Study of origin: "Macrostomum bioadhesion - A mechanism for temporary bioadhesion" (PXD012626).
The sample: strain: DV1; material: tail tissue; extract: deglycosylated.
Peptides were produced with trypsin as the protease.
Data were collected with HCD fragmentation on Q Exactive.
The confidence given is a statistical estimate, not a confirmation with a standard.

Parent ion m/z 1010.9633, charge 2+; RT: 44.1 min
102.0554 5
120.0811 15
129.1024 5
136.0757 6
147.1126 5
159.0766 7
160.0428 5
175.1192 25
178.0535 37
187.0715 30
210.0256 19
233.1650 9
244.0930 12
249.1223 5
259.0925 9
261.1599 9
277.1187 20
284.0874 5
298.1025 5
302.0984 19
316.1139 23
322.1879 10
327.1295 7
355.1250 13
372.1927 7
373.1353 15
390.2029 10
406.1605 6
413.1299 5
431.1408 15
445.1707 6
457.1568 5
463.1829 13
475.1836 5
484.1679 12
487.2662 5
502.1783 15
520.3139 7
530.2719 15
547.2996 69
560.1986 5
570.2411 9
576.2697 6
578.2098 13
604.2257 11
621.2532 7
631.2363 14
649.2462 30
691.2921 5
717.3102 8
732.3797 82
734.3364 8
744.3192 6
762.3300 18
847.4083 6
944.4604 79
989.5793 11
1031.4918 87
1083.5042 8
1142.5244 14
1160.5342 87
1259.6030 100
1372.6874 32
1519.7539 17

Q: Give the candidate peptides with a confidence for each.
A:
1. ADGEEFIVESPDGQPGAFR (0.99)

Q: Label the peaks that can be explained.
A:
102.0554	E immonium
120.0811	F immonium
159.0766	a2
175.1192	y1
187.0715	b2
233.1650	internal FI-CO
244.0930	b3
249.1223	internal EF-CO
259.0925	internal EE
261.1599	internal FI
277.1187	internal EF
284.0874	internal DGE-H2O
298.1025	internal GEE-H2O
302.0984	internal DGE
316.1139	internal GEE
322.1879	y2
355.1250	b4-H2O
372.1927	internal EFI-H2O
373.1353	b4
390.2029	internal EFI
406.1605	internal EEF
431.1408	internal DGEE
463.1829	internal GEEF
484.1679	b5-H2O
502.1783	b5
530.2719	y5-NH3
547.2996	y5
621.2532	a6
631.2363	b6-H2O
649.2462	b6
732.3797	y7
734.3364	a7
744.3192	b7-H2O
762.3300	b7
847.4083	y8
944.4604	y9
1031.4918	y10
1142.5244	y11-H2O
1160.5342	y11
1259.6030	y12
1372.6874	y13
1519.7539	y14

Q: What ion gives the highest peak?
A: The peak at m/z 1259.6030 is assigned to y12, which represents the last 12 residues (VESPDGQPGAFR), charge 1+.

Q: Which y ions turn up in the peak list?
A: y1, y2, y5, y7, y8, y9, y10, y11, y12, y13 and y14.

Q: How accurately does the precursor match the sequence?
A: Error -2.6 ppm vs. calculated m/z 1010.9660.

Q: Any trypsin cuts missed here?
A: There are none.